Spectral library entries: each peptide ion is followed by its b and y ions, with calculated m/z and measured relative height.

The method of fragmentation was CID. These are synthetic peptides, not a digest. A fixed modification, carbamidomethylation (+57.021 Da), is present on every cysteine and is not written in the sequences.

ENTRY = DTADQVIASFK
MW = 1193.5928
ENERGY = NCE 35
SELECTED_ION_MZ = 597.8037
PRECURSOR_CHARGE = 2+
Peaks
- 217.082 | 1992 (b2)
- 283.171 | 22 (y5^2+)
- 288.119 | 481 (b3)
- 294.181 | 2284 (y2)
- 381.213 | 8936 (y3)
- 396.734 | 193 (y7^2+)
- 403.146 | 1652 (b4)
- 452.250 | 10000 (y4)
- 454.248 | 233 (y8^2+)
- 489.766 | 2639 (y9^2+)
- 531.205 | 1835 (b5)
- 540.290 | 601 (y10^2+)
- 565.334 | 7222 (y5)
- 630.273 | 3838 (b6)
- 664.403 | 3918 (y6)
- 743.357 | 5098 (b7)
- 792.461 | 3157 (y7)
- 814.394 | 4854 (b8)
- 901.426 | 1826 (b9)
- 907.488 | 5015 (y8)
- 978.525 | 6797 (y9)
- 1048.495 | 843 (b10)
END

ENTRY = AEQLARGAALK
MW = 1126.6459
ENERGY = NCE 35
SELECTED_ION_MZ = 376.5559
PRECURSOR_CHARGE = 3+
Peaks
- 147.113 | 109 (y1)
- 201.087 | 2651 (b2)
- 230.150 | 5 (y5^2+)
- 260.197 | 32 (y2)
- 308.200 | 362 (y6^2+)
- 329.146 | 446 (b3)
- 331.234 | 145 (y3)
- 335.188 | 802 (b6^2+)
- 343.719 | 1212 (y7^2+)
- 363.698 | 39 (b7^2+)
- 399.217 | 72 (b8^2+)
- 400.261 | 2246 (y8^2+)
- 402.271 | 44 (y4)
- 434.735 | 28 (b9^2+)
- 442.230 | 175 (b4)
- 459.293 | 718 (y5)
- 464.290 | 10000 (y9^2+)
- 491.277 | 52 (b10^2+)
- 513.267 | 44 (b5)
- 528.812 | 1431 (y10^2+)
- 615.394 | 8 (y6)
- 669.368 | 11 (b6)
- 686.431 | 15 (y7)
- 797.426 | 6 (b8)
- 799.515 | 15 (y8)
- 868.464 | 23 (b9)
END

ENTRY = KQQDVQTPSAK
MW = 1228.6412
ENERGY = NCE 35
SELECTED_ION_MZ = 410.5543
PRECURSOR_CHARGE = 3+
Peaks
- 129.084 | 1437 (b2^2+)
- 147.113 | 934 (y1)
- 153.095 | 44 (y3^2+)
- 193.113 | 99 (b3^2+)
- 201.621 | 845 (y4^2+)
- 218.150 | 150 (y2)
- 250.627 | 589 (b4^2+)
- 252.145 | 807 (y5^2+)
- 257.161 | 671 (b2)
- 300.161 | 10000 (b5^2+)
- 305.182 | 629 (y3)
- 316.174 | 3845 (y6^2+)
- 364.190 | 9648 (b6^2+)
- 365.708 | 2216 (y7^2+)
- 385.219 | 869 (b3)
- 402.235 | 9219 (y4)
- 414.714 | 37 (b7^2+)
- 487.251 | 1356 (y9^2+)
- 500.246 | 7051 (b4)
- 503.282 | 6689 (y5)
- 551.280 | 1611 (y10^2+)
- 599.315 | 3267 (b5)
- 631.341 | 9814 (y6)
- 727.373 | 559 (b6)
- 730.409 | 144 (y7)
- 828.421 | 116 (b7)
- 925.474 | 49 (b8)
END

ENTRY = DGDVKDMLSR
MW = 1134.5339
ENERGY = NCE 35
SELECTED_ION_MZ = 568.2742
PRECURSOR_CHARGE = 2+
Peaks
- 173.056 | 198 (b2)
- 175.119 | 209 (y1)
- 258.127 | 347 (b5^2+)
- 262.151 | 401 (y2)
- 288.083 | 2520 (b3)
- 311.155 | 52 (y5^2+)
- 375.202 | 1292 (y6^2+)
- 375.235 | 1292 (y3)
- 381.160 | 55 (b7^2+)
- 387.151 | 589 (b4)
- 424.737 | 7051 (y7^2+)
- 437.702 | 146 (b8^2+)
- 481.218 | 207 (b9^2+)
- 482.250 | 1019 (y8^2+)
- 506.276 | 2483 (y4)
- 510.761 | 10000 (y9^2+)
- 515.246 | 407 (b5)
- 621.302 | 5503 (y5)
- 630.273 | 1236 (b6)
- 749.397 | 4473 (y6)
- 761.313 | 279 (b7)
- 848.466 | 882 (y7)
- 874.398 | 437 (b8)
- 961.430 | 288 (b9)
- 963.493 | 96 (y8)
- 1020.514 | 4 (y9)
END

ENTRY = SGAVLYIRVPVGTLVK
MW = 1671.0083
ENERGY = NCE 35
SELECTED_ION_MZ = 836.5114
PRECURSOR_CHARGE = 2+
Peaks
- 246.181 | 332 (y2)
- 315.166 | 672 (b4)
- 359.265 | 677 (y3)
- 428.250 | 1698 (b5)
- 430.753 | 8 (b8^2+)
- 460.313 | 440 (y4)
- 480.287 | 189 (b9^2+)
- 517.334 | 1219 (y5)
- 541.358 | 549 (y10^2+)
- 578.348 | 290 (b11^2+)
- 591.314 | 1647 (b6)
- 606.859 | 774 (b12^2+)
- 616.403 | 259 (y6)
- 622.890 | 977 (y11^2+)
- 657.382 | 2432 (b13^2+)
- 679.432 | 2098 (y12^2+)
- 704.398 | 1537 (b7)
- 713.456 | 10000 (y7)
- 728.966 | 1935 (y13^2+)
- 763.459 | 1727 (b15^2+)
- 764.485 | 1029 (y14^2+)
- 812.524 | 1816 (y8)
- 860.499 | 3762 (b8)
- 959.567 | 6958 (b9)
- 968.625 | 3030 (y9)
- 1056.620 | 198 (b10)
- 1081.709 | 3696 (y10)
- 1155.688 | 3433 (b11)
- 1212.710 | 1074 (b12)
- 1244.772 | 4775 (y11)
- 1313.758 | 2144 (b13)
- 1357.857 | 2202 (y12)
- 1426.842 | 4692 (b14)
- 1456.925 | 68 (y13)
- 1525.910 | 5688 (b15)
- 1527.962 | 103 (y14)
END

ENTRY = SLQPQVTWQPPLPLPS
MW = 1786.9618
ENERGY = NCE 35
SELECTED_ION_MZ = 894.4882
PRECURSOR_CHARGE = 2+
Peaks
- 316.187 | 65 (y3)
- 329.182 | 123 (b3)
- 413.239 | 412 (y4)
- 554.293 | 252 (b5)
- 623.376 | 224 (y6)
- 653.362 | 4202 (b6)
- 720.429 | 6753 (y7)
- 754.409 | 894 (b7)
- 848.488 | 2057 (y8)
- 940.489 | 1177 (b8)
- 1034.567 | 743 (y9)
- 1068.547 | 6064 (b9)
- 1135.615 | 10000 (y10)
- 1165.600 | 41 (b10)
- 1234.683 | 369 (y11)
- 1262.653 | 132 (b11)
- 1375.737 | 460 (b12)
- 1459.794 | 720 (y13)
- 1585.874 | 502 (b14)
- 1587.853 | 46 (y14)
END